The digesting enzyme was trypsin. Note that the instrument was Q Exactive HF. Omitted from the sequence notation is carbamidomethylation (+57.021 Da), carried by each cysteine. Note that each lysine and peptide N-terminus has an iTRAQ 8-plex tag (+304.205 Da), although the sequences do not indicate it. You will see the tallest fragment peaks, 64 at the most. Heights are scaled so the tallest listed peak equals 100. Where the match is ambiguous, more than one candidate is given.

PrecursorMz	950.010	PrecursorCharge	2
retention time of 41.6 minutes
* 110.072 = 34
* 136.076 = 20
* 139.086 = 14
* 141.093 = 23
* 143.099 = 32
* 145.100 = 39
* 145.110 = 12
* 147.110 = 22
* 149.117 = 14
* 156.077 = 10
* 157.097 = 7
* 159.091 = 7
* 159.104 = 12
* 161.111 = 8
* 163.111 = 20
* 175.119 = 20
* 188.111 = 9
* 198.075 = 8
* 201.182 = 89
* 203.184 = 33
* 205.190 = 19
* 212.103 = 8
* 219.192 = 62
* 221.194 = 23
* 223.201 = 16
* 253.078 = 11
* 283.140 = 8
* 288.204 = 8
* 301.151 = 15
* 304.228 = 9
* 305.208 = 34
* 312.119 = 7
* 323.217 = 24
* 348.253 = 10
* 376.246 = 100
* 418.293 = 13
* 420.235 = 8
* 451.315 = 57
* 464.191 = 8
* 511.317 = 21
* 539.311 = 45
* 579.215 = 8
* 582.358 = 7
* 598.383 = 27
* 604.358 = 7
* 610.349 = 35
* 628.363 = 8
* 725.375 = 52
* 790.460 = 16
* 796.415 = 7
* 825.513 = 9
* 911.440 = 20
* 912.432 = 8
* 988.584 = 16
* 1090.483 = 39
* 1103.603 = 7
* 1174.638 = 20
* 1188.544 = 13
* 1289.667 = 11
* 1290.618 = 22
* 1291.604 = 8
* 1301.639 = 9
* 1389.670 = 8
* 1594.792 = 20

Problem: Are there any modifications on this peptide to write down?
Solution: Yes. Reportable: deamidation on N4.

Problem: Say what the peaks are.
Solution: 451.315: y1 +K | 598.383: y2 +F | 825.513: y5 +GGI | 988.584: y6 +Y | 1103.603: y7 +D | 1174.638: y8 +A | 1289.667: y9 +N[Deamidated] | 376.246: b1 +A | 539.311: b2 +Y | 610.349: b3 +A | 725.375: b4 +N[Deamidated] | 796.415: b5 +A | 911.440: b6 +D | 1188.544: b9 +YGG | 1301.639: b10 +I | 348.253: a1 | 511.317: a2 | 582.358: a3 | 136.076: Imm-Y

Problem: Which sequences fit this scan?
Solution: AYAN[Deamidated]ADYGGIFK (0.99)

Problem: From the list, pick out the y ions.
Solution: y1, y2, y5, y6, y7, y8 and y9.

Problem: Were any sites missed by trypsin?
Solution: None present.

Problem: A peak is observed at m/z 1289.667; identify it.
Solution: Peak m/z 1289.667 -> y9: the last 9 residues (NADYGGIFK), charge 1+.

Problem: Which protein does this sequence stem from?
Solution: Beta-1,3-glucan-binding protein (P81182), residues 910 to 921; the same sequence is also encoded elsewhere (other genes: 1).